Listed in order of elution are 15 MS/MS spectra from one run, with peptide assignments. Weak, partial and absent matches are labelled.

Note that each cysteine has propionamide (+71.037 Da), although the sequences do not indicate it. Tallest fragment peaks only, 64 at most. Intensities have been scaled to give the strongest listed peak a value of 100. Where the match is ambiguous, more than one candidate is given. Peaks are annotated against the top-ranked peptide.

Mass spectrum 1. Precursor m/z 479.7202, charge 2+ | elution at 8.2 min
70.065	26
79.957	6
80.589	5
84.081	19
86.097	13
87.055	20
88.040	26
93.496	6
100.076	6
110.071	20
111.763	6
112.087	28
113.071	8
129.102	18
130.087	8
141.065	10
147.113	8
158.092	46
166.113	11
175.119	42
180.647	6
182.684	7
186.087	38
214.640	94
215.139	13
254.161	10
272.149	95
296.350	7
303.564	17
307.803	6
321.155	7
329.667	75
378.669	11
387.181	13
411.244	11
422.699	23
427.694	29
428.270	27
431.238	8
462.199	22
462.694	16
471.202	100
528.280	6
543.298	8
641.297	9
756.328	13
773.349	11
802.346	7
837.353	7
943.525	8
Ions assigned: imm(P) = 70.065 | a1 = 87.055 | imm(D) = 88.040 | imm(R-NH3) = 112.087 | a2 = 158.092 | y1 = 175.119 | b2 = 186.087 | y2-H2O = 254.161 | y4++ = 272.149 | y5-NH3++ = 321.155 | y5++ = 329.667 | y6-NH3++ = 378.669 | y6++ = 387.181 | y3-NH3 = 411.244 | y7++ = 422.699 | y3 = 428.270 | prec-NH3++ = 471.202 | y4 = 543.298 | y5-NH3 = 641.297 | y6-NH3 = 756.328 | y6 = 773.349
Hits:
* NADDDRPR (firm)

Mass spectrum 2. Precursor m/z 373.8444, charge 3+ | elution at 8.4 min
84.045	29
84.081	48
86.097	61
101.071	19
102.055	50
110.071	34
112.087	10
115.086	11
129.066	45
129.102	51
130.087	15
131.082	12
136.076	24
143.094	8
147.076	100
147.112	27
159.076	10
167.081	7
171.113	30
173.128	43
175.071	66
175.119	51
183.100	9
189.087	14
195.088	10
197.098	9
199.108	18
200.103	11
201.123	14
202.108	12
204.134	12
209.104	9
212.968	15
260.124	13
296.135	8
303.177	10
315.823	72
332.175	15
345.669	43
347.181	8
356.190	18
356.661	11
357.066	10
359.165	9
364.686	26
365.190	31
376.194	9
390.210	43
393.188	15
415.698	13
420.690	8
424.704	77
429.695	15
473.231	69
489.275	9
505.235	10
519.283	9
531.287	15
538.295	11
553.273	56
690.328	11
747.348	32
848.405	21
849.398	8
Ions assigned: imm(Q-NH3) = 84.045 | imm(Q) = 101.071 | imm(H) = 110.071 | imm(R-NH3) = 112.087 | int TG-CO = 131.082 | imm(Y) = 136.076 | a2 = 147.076 | int TG = 159.076 | int PT-CO = 171.113 | b2 = 175.071 | y1 = 175.119 | int GH = 195.088 | int PT = 199.108 | int TGH = 296.135 | y2 = 303.177 | y8+++ = 315.823 | y5++ = 345.669 | y3 = 390.210 | int PTGH = 393.188 | y7-H2O++ = 415.698 | y7++ = 424.704 | y8++ = 473.231 | y4 = 553.273 | y5 = 690.328 | y6 = 747.348 | y7 = 848.405
Hits:
* SSPTGHYSQR (firm)

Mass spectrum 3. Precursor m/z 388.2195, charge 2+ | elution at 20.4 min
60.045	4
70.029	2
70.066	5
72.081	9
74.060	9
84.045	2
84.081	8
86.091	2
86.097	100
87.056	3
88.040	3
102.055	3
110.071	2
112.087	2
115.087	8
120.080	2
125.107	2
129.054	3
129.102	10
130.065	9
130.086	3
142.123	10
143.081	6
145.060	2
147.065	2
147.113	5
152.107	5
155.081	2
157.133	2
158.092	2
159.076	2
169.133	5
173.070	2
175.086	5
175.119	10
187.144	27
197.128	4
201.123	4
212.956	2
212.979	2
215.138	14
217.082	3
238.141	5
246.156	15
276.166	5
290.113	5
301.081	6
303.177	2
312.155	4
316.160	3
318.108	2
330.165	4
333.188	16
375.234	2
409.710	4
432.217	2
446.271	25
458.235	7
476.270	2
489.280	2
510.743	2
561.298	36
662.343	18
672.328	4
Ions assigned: imm(T) = 74.060 | imm(L/I) = 86.097 | imm(D) = 88.040 | imm(R-NH3) = 112.087 | y1-NH3 = 158.092 | int GT = 159.076 | y1 = 175.119 | a2 = 187.144 | b2-H2O = 197.128 | b2 = 215.138 | int TD = 217.082 | y2 = 276.166 | b3-H2O = 312.155 | y3-NH3 = 316.160 | b3 = 330.165 | y3 = 333.188 | y4 = 446.271 | y5 = 561.298 | y6 = 662.343
Hits:
* LTDIGTR (firm)

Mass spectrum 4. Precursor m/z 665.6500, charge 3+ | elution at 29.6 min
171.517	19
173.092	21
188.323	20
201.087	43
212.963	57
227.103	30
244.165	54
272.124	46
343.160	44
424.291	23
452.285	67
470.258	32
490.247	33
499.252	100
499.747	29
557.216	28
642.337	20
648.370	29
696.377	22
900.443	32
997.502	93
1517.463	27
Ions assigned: a2 = 173.092 | b2 = 201.087 | int PE = 227.103 | y2 = 244.165 | b3 = 272.124 | b4 = 343.160 | y4 = 470.258 | y10-H2O++ = 490.247 | y10++ = 499.252 | y6 = 642.337 | y9 = 900.443 | y10 = 997.502
Hits:
* AEAAVSGDPEAPGSNTAPEPK (good)

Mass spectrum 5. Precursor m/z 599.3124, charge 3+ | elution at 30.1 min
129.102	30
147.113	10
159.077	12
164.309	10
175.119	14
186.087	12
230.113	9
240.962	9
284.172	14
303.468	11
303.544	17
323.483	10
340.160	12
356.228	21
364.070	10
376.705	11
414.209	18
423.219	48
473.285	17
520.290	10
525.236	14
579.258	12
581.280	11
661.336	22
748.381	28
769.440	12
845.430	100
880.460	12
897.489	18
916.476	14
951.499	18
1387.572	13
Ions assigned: y1 = 175.119 | int GQ = 186.087 | int PGGQ = 340.160 | b4 = 356.228 | b9++ = 376.705 | y9-H2O++ = 414.209 | y9++ = 423.219 | y5 = 473.285 | y7 = 661.336 | y8 = 748.381 | y9 = 845.430 | b10 = 880.460 | y10 = 916.476 | b11 = 951.499
Hits:
* KVGAPGGQGQAPSGMGALGR (good)

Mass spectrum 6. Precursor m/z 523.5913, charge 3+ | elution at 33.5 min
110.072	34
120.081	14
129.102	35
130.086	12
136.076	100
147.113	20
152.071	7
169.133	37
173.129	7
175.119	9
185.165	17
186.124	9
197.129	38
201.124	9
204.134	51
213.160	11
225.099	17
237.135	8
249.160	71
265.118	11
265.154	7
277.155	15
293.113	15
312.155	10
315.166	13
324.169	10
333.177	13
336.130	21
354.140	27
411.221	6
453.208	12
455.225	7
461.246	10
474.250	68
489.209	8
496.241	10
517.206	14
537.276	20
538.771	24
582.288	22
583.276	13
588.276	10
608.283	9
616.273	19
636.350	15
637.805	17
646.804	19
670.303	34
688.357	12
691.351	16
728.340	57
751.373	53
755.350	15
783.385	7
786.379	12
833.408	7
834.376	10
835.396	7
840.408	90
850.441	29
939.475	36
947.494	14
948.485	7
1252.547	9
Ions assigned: imm(H) = 110.072 | y1-H2O = 129.102 | y1-NH3 = 130.086 | imm(Y) = 136.076 | y1 = 147.113 | int IS-CO = 173.129 | y2-H2O = 186.124 | int IS = 201.124 | y2 = 204.134 | int SH = 225.099 | int HV = 237.135 | a2 = 249.160 | int YE-CO = 265.118 | b2 = 277.155 | int YE = 293.113 | y3-H2O = 315.166 | int SHV = 324.169 | y3 = 333.177 | int ESH-H2O = 336.130 | int ESH = 354.140 | int ESHV = 453.208 | y4 = 496.241 | int YESH = 517.206 | y10++ = 538.771 | y11++ = 582.288 | y5 = 583.276 | y12-H2O++ = 637.805 | y12++ = 646.804 | y6 = 670.303 | y13++ = 728.340 | y7 = 783.385 | b7 = 786.379 | y8 = 840.408 | y9 = 939.475
Hits:
* IYESHVGISSYEGK (firm)
Likely co-fragmented peptide: VPVDVAYQR (2+), giving y1 = 175.119 | b2 = 197.129 | b4 = 411.221 | y4 = 537.276 | y5 = 636.350 | y6 = 751.373 | y7 = 850.441 | y8 = 947.494

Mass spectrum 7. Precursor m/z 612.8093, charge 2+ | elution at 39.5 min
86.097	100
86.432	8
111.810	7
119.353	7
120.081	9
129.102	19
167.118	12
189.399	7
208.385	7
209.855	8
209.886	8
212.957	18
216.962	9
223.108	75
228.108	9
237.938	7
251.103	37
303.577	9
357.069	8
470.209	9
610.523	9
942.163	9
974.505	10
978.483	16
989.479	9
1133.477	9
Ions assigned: imm(L/I) = 86.097 | a2 = 223.108 | b2 = 251.103 | y9 = 974.505 | b9 = 978.483
Hits:
* SYVSKGLENID (tentative)

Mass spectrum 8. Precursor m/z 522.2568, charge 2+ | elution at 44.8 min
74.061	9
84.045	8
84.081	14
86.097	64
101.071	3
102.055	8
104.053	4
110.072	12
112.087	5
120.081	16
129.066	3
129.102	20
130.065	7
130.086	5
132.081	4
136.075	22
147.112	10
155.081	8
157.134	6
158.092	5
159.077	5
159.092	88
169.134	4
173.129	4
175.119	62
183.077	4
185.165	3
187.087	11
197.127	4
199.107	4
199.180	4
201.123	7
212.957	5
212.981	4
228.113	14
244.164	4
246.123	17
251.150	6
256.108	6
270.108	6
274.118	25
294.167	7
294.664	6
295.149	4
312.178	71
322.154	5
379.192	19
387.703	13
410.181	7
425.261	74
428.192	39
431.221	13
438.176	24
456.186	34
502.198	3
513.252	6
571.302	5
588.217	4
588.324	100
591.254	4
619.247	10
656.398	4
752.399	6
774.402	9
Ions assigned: a1 = 84.045 | imm(L/I) = 86.097 | imm(Q) = 101.071 | imm(H) = 110.072 | imm(R-NH3) = 112.087 | imm(Y) = 136.075 | a2 = 155.081 | y1-NH3 = 158.092 | int AS = 159.077 | imm(W) = 159.092 | y1 = 175.119 | b2 = 183.077 | int SW-CO = 246.123 | int IH = 251.150 | int SW-H2O = 256.108 | b3 = 270.108 | int SW = 274.118 | y2-H2O = 294.167 | y4++ = 294.664 | y2-NH3 = 295.149 | y2 = 312.178 | y5-NH3++ = 379.192 | y5++ = 387.703 | y3 = 425.261 | a4 = 428.192 | y6++ = 431.221 | b4-H2O = 438.176 | b4 = 456.186 | prec-H2O++ = 513.252 | y4-NH3 = 571.302 | y4 = 588.324 | a5 = 591.254 | b5 = 619.247 | y5 = 774.402
Hits:
* (pyro)-QASWYIHR (firm)

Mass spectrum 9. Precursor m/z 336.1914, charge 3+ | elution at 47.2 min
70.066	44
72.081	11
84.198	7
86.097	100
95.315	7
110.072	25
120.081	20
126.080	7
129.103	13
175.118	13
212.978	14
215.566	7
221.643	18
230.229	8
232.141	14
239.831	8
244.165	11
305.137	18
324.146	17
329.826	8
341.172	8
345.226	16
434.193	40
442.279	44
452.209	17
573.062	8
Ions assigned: imm(P) = 70.066 | imm(L/I) = 86.097 | imm(H) = 110.072 | y1 = 175.118 | y4++ = 221.643 | y2 = 232.141 | b2 = 324.146 | y3 = 345.226 | b3-H2O = 434.193 | y4 = 442.279 | b3 = 452.209
Hits:
* HWQLPLGR (firm)

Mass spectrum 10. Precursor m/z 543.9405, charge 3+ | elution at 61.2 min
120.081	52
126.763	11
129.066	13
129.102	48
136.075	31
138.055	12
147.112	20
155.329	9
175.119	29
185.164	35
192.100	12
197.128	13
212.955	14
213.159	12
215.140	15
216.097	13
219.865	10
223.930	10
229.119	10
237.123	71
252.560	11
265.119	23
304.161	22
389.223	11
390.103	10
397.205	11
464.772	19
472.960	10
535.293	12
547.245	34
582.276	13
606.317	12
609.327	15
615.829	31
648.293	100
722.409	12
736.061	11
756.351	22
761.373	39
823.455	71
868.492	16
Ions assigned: b2 = 129.066 | y1 = 175.119 | y4-H2O++ = 265.119 | y2 = 304.161 | y4 = 547.245 | y5 = 648.293 | b8 = 756.351 | y6 = 761.373
Hits:
* AGAEQLDALLTNEER (firm)

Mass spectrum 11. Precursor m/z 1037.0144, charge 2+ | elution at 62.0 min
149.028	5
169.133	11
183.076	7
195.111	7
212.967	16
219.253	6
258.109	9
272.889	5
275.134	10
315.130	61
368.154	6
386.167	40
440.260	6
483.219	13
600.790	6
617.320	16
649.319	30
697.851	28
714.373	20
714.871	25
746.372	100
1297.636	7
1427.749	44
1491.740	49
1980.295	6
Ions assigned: b2-H2O = 183.076 | int PP = 195.111 | b3 = 258.109 | b4 = 315.130 | b5-H2O = 368.154 | b5 = 386.167 | y4 = 440.260 | b6 = 483.219 | y11++ = 600.790 | y12-CH4SO++ = 617.320 | y12++ = 649.319 | y13++ = 697.851 | y14-CH4SO++ = 714.373 | y14-CH4SO++ 13C = 714.871 | y14++ = 746.372 | y12 = 1297.636 | y14-CH4SO = 1427.749 | y14 = 1491.740
Hits:
* (ac)-SAGGAPVPPPPNPAM(ox)SFPAPR (good)

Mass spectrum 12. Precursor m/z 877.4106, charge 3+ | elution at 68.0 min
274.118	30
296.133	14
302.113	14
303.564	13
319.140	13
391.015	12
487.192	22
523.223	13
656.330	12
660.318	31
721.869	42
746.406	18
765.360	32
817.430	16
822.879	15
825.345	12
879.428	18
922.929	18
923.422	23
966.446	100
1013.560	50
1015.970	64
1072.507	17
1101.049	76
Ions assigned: a2 = 274.118 | b2 = 302.113 | b4 = 487.192 | y6 = 660.318 | y15++ = 765.360 | y16++ = 822.879 | y17++ = 879.428 | y18++ = 922.929 | y19++ = 966.446 | y20++ = 1015.970 | y21++ = 1072.507 | y22++ = 1101.049
Hits:
* DWQGLVSSLDSRPGDTQGAPEEASK (good)

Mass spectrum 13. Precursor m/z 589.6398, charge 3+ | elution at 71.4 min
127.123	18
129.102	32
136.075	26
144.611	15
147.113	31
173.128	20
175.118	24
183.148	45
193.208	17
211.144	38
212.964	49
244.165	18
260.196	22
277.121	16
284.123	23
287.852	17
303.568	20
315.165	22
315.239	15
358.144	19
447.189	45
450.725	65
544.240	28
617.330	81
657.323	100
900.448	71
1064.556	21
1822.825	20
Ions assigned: y1-H2O = 129.102 | y1 = 147.113 | int PI-CO = 183.148 | int PI = 211.144 | y2 = 260.196 | int PAD = 284.123 | int PME = 358.144 | b4 = 447.189 | y8++ = 450.725 | b5 = 544.240 | y5 = 617.330 | b6 = 657.323 | y8 = 900.448
Hits:
* VM(ox)AEPIPLPADPMELK (good)

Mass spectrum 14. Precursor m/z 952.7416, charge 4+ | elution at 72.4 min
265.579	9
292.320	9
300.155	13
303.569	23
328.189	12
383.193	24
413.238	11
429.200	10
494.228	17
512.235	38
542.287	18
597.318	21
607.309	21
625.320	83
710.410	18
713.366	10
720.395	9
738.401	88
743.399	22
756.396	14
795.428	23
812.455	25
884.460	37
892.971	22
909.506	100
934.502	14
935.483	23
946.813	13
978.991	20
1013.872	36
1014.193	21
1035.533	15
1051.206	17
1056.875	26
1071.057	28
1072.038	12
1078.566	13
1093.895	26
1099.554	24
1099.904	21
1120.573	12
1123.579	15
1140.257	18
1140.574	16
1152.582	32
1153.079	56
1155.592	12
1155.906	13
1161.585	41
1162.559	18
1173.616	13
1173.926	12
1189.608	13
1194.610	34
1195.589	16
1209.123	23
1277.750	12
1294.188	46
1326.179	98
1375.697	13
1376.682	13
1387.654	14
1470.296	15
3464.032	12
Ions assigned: int VAE = 300.155 | int LVD = 328.189 | int LTPT = 413.238 | y14++ = 743.399 | y25+++ = 884.460 | y17++ = 892.971 | y19++ = 978.991 | y29+++ = 1013.872 | y20++ = 1035.533 | y30+++ = 1056.875 | y21++ = 1071.057 | y31+++ = 1099.554 | b11-NH3 = 1140.574 | y22++ = 1152.582 | b22-H2O++ = 1153.079 | y33+++ = 1161.585 | y34+++ = 1194.610 | y23++ = 1209.123 | y25-CH4SO++ = 1294.188 | y25++ = 1326.179 | y26++ = 1375.697
Hits:
* ILVDAQETTSVPHIYAIGDVAEGRPELTPTAIM(ox)AGR (good)

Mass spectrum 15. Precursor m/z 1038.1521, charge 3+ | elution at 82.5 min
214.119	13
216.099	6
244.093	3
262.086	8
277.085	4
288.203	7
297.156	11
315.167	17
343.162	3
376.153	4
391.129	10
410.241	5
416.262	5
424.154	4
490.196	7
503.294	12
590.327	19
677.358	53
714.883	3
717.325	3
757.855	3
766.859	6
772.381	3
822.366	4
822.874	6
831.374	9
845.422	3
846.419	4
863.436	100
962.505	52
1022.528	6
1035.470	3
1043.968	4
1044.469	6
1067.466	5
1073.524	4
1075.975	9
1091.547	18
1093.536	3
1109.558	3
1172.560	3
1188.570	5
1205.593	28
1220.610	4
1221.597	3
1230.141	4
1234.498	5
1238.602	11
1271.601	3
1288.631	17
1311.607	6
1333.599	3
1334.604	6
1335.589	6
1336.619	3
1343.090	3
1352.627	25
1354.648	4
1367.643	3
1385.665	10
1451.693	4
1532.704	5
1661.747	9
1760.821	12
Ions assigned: b2 = 214.119 | int NT = 216.099 | int NE = 244.093 | int M(ox)N = 262.086 | int M(ox)E = 277.085 | y2 = 288.203 | b3-H2O = 297.156 | b3 = 315.167 | int NEV = 343.162 | int M(ox)EV = 376.153 | int M(ox)NE = 391.129 | b4-H2O = 410.241 | y3 = 416.262 | int EFM(ox) = 424.154 | int EVM(ox)N = 490.196 | y4 = 503.294 | y5 = 590.327 | y6 = 677.358 | b13-H2O++ = 757.855 | b13++ = 766.859 | b7 = 772.381 | b14-H2O++ = 822.366 | b14-H2O++ 13C = 822.874 | b14++ = 831.374 | y7-H2O = 845.422 | y7-NH3 = 846.419 | y7 = 863.436 | y8 = 962.505 | b9 = 1022.528 | b18-NH3++ = 1067.466 | b18++ = 1075.975 | y9 = 1091.547 | b10 = 1109.558 | y10-NH3 = 1188.570 | y10 = 1205.593 | b11 = 1238.602 | y11-CH4SO = 1288.631 | y11-H2O = 1334.604 | y11-NH3 = 1335.589 | y22++ = 1343.090 | y11 = 1352.627 | b12 = 1385.665 | y12 = 1451.693 | b13 = 1532.704 | b14 = 1661.747 | b15 = 1760.821
Hits:
* VNTLSQELHSEFM(ox)EVM(ox)NEVWSSSQIR (firm)

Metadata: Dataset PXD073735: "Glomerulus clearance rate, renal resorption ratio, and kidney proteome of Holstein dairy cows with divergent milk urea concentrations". Source organism: Bos taurus. The sample: strain: German Holstein; material: kidney cortex and medulla; medium: total mixed ration, 15% crude protein. Protease used: trypsin. Instrument = Q Exactive HF.